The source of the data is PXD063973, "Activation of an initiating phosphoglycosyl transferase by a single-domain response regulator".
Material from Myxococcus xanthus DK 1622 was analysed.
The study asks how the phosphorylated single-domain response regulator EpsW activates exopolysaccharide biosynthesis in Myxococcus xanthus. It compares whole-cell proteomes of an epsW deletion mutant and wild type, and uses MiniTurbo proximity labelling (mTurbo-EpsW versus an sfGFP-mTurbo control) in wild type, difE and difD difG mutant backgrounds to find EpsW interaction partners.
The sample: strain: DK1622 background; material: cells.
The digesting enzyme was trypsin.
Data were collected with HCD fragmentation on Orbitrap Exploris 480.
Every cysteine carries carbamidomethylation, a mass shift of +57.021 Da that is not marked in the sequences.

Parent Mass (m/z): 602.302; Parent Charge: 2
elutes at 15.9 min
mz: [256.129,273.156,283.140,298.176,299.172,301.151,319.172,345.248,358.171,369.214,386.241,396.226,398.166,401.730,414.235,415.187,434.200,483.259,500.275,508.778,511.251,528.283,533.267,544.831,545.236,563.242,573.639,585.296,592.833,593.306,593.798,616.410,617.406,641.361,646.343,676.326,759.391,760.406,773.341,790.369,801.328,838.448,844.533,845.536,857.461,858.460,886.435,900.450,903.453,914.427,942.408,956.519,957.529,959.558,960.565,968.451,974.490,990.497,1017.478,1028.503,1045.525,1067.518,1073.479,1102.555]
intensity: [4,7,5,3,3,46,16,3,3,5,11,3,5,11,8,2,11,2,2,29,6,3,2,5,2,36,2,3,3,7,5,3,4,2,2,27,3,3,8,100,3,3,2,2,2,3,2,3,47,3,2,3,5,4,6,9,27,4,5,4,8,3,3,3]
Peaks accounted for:
* 319.172 = y(3)
* 434.200 = y(4)
* 563.242 = y(5)
* 676.326 = y(6)
* 790.369 = y(7)
* 903.453 = y(8)
* 974.490 = y(9)
* 1045.525 = y(10)
* 1102.555 = y(11)
* 301.151 = b(4)
* 414.235 = b(5)
* 528.283 = b(6)
* 641.361 = b(7)
* 545.236 = y(5)-H2O
* 773.341 = y(7)-NH3
* 886.435 = y(8)-NH3
* 1028.503 = y(10)-NH3
* 283.140 = b(4)-H2O
* 396.226 = b(5)-H2O
* 511.251 = b(6)-NH3
* 273.156 = a(4)
* 386.241 = a(5)
* 299.172 = int. AIN
Best hit: TGAAINIEDSGR
Conf.: 99%
Modifications: none
Formula: C48H82N16O20
Calculated monoisotopic mass: 1202.5891 Da
Matched intensity: 69%
Backbone bonds with an ion: 9 of 11
Taxon: Myxococcus xanthus
Order taken from the database: S10-R12